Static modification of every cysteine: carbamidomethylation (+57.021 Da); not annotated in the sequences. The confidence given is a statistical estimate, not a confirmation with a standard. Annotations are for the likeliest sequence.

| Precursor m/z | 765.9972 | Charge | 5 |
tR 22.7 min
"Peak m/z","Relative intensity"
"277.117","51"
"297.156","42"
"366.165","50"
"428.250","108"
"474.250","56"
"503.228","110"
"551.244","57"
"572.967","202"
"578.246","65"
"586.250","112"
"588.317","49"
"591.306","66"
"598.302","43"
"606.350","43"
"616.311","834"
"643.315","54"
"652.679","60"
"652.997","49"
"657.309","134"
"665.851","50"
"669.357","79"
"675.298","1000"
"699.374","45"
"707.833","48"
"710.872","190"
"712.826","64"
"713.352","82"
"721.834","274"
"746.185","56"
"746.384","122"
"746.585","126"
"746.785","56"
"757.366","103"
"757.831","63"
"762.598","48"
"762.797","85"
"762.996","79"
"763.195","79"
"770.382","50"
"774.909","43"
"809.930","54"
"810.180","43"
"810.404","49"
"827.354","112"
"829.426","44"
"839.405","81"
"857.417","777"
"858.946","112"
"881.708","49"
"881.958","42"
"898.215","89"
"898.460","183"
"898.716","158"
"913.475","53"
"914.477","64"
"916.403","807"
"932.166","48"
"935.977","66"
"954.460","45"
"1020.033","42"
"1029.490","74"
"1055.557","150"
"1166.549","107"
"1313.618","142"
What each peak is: y13^2 at 710.872; y13^3 at 474.250; y14^2 at 774.909; y16^2 at 858.946; y16^3 at 572.967; y19^3 at 652.679; y33^5 at 746.185; b3 at 591.306; b15^2 at 935.977; b17^2 at 1020.033; b18^2 at 1055.557; y5-NH3 at 643.315; precursor-NH3^5 at 762.598; y33^5 M+1 at 746.384; y33^5 M+2 at 746.585; y33^5 M+3 at 746.785; precursor-NH3^5 M+1 at 762.797; precursor-NH3^5 M+2 at 762.996; precursor-NH3^5 M+3 at 763.195
Shortlist:
#1 VHK(+226.08)DDVLGQLNRPATPAAPAQPAGPRPNAAREER: doubtful, 35%
Observed mass: 3824.950 Da

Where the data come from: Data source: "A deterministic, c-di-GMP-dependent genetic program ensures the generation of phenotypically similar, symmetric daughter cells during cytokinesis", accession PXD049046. This sample is of Myxococcus xanthus origin. The study asks how the diguanylate cyclase DmxA is recruited to the cell division site in Myxococcus xanthus and how its cytokinesis-timed c-di-GMP burst yields phenotypically similar daughter cells. Proximity labelling with miniTurbo-tagged baits (DmxA, FtsK) versus an sfGFP-miniTurbo control was used in cephalexin-treated cells to find divisome partners. Recorded for this sample: material: cells; treatment: biotin 100 µM and cephalexin 35 µg/ml; time: 4 h; medium: 1% CTT liquid medium; extract: streptavidin enrichment of biotinylated proteins, on-bead tryptic digest. Proteolysis: trypsin. How were the spectra acquired? On Orbitrap Exploris 480, using HCD.